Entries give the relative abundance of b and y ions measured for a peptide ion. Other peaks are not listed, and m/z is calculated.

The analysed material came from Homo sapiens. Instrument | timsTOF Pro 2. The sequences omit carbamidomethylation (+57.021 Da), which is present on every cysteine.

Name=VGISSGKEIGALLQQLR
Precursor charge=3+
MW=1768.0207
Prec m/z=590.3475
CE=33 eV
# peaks
544.320 ; intensité 100.0 "y4"
634.888 ; intensité 72.9 "y11^2"
500.277 ; intensité 65.0 "b11^2"
416.262 ; intensité 58.1 "y3"
706.915 ; intensité 55.2 "y13^2"
928.510 ; intensité 45.8 "b10"
806.973 ; intensité 44.8 "y15^2"
999.547 ; intensité 43.4 "b11"
663.399 ; intensité 42.4 "y12^2"
741.420 ; intensité 41.9 "b15^2"
841.525 ; intensité 41.4 "y7"
750.431 ; intensité 37.4 "y14^2"
770.488 ; intensité 36.9 "y6"
444.245 ; intensité 36.0 "b5"
835.483 ; intensité 36.0 "y16^2"
898.547 ; intensité 32.0 "y8"
1011.631 ; intensité 30.1 "y9"
1140.674 ; intensité 28.6 "y10"
464.759 ; intensité 27.6 "b10^2"
270.181 ; intensité 26.6 "b3"
1112.631 ; intensité 23.2 "b12"
657.404 ; intensité 21.7 "y5"
758.404 ; intensité 20.7 "b8"
629.362 ; intensité 9.4 "b7"
//

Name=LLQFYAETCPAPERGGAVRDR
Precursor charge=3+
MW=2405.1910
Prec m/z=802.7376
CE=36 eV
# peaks
1026.489 ; intensité 100.0 "y18^2"
952.955 ; intensité 99.0 "y17^2"
665.366 ; intensité 81.7 "b5"
640.845 ; intensité 80.8 "y12^2"
502.302 ; intensité 74.0 "b4"
227.175 ; intensité 73.1 "b2"
771.384 ; intensité 73.1 "y14^2"
871.424 ; intensité 72.1 "y16^2"
355.234 ; intensité 71.1 "b3"
1116.547 ; intensité 70.2 "b20^2"
835.905 ; intensité 67.3 "y15^2"
720.860 ; intensité 63.5 "y13^2"
1090.519 ; intensité 55.8 "y19^2"
1147.061 ; intensité 55.8 "y20^2"
//

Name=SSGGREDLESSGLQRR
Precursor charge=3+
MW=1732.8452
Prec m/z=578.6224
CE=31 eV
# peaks
716.416 ; intensité 100.0 "y6"
780.374 ; intensité 52.3 "b15^2"
1045.575 ; intensité 49.1 "y9"
466.749 ; intensité 48.6 "y8^2"
645.326 ; intensité 48.6 "y11^2"
509.725 ; intensité 47.7 "b10^2"
580.805 ; intensité 47.7 "y10^2"
689.285 ; intensité 45.4 "b7"
523.291 ; intensité 44.9 "y9^2"
402.228 ; intensité 43.5 "y7^2"
358.712 ; intensité 38.9 "y6^2"
445.215 ; intensité 38.0 "b5"
1162.497 ; intensité 38.0 "b12"
802.369 ; intensité 33.8 "b8"
459.279 ; intensité 28.2 "y3"
931.412 ; intensité 22.7 "b9"
572.363 ; intensité 21.3 "y4"
932.491 ; intensité 20.4 "y8"
574.258 ; intensité 18.1 "b6"
1018.444 ; intensité 15.3 "b10"
//

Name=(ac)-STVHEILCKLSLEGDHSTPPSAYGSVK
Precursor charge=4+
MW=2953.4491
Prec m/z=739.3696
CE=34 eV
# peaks
1025.499 ; intensité 100.0 "b18^2"
862.930 ; intensité 92.2 "b15^2"
922.955 ; intensité 91.5 "y18^2"
453.240 ; intensité 89.9 "y9^2"
822.436 ; intensité 77.5 "b7"
822.897 ; intensité 76.0 "y16^2"
766.355 ; intensité 68.2 "y15^2"
624.335 ; intensité 60.4 "y6"
808.420 ; intensité 54.2 "y8"
1093.552 ; intensité 52.7 "y11"
905.473 ; intensité 50.4 "y9"
987.002 ; intensité 49.6 "y19^2"
655.842 ; intensité 48.8 "b11^2"
673.323 ; intensité 44.2 "y13^2"
711.367 ; intensité 43.4 "y7"
982.466 ; intensité 43.4 "b8"
612.326 ; intensité 41.1 "b10^2"
467.225 ; intensité 24.0 "b4"
//

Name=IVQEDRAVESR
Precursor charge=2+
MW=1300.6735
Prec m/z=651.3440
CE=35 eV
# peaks
911.495 ; intensité 100.0 "b8"
262.151 ; intensité 94.3 "y2"
561.299 ; intensité 91.4 "y5"
585.288 ; intensité 75.2 "b5"
490.262 ; intensité 65.7 "y4"
1040.537 ; intensité 49.5 "b9"
1127.569 ; intensité 20.0 "b10"
//

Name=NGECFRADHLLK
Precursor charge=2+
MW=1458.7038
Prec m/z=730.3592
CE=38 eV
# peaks
373.281 ; intensité 100.0 "y3"
1313.606 ; intensité 63.5 "b11"
1087.437 ; intensité 57.7 "b9"
950.378 ; intensité 52.9 "b8"
510.340 ; intensité 49.4 "y4"
1200.521 ; intensité 38.8 "b10"
//

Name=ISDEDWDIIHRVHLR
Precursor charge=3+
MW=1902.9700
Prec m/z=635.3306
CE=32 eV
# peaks
895.950 ; intensité 100.0 "y14^2"
579.846 ; intensité 59.4 "y9^2"
672.886 ; intensité 51.8 "y10^2"
852.434 ; intensité 46.6 "y13^2"
522.333 ; intensité 45.4 "y8^2"
730.399 ; intensité 39.5 "y11^2"
465.791 ; intensité 37.5 "y7^2"
316.150 ; intensité 31.5 "b3"
409.249 ; intensité 23.1 "y6^2"
746.299 ; intensité 21.5 "b6"
794.921 ; intensité 18.7 "y12^2"
1616.782 ; intensité 18.7 "b13"
445.193 ; intensité 15.9 "b4"
861.326 ; intensité 9.6 "b7"
//

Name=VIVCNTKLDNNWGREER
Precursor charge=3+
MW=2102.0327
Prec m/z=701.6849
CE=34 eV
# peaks
945.947 ; intensité 100.0 "y15^2"
946.449 ; intensité 71.6 "y7"
816.398 ; intensité 59.6 "y13^2"
896.413 ; intensité 56.7 "y14^2"
708.853 ; intensité 37.1 "y11^2"
759.376 ; intensité 33.4 "y12^2"
900.446 ; intensité 31.6 "b15^2"
644.805 ; intensité 30.9 "y10^2"
964.968 ; intensité 30.5 "b16^2"
530.750 ; intensité 30.2 "y8^2"
588.263 ; intensité 29.8 "y9^2"
312.228 ; intensité 28.4 "b3"
589.305 ; intensité 27.6 "y4"
304.162 ; intensité 25.1 "y2"
832.406 ; intensité 21.1 "y6"
1043.555 ; intensité 19.6 "b9"
928.528 ; intensité 12.7 "b8"
729.364 ; intensité 9.1 "b12^2"
1060.492 ; intensité 6.9 "y8"
//

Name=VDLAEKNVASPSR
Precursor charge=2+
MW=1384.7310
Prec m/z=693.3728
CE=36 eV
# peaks
616.341 ; intensité 100.0 "y6"
328.187 ; intensité 98.3 "b3"
730.384 ; intensité 80.3 "y7"
359.204 ; intensité 68.4 "y3"
446.236 ; intensité 66.7 "y4"
1171.643 ; intensité 61.5 "y11"
987.522 ; intensité 60.7 "y9"
869.473 ; intensité 55.6 "b8"
770.404 ; intensité 52.1 "b7"
528.266 ; intensité 51.3 "b5"
858.479 ; intensité 49.6 "y8"
656.361 ; intensité 46.1 "b6"
1027.542 ; intensité 42.7 "b10"
399.224 ; intensité 40.2 "b4"
940.510 ; intensité 39.3 "b9"
1058.559 ; intensité 35.0 "y10"
1286.670 ; intensité 19.7 "y12"
//

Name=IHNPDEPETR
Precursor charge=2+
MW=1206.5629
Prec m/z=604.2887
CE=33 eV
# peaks
251.150 ; intensité 100.0 "b2"
365.193 ; intensité 78.0 "b3"
276.167 ; intensité 76.0 "y2"
631.305 ; intensité 68.0 "y5"
957.427 ; intensité 49.0 "y8"
843.384 ; intensité 40.0 "y7"
//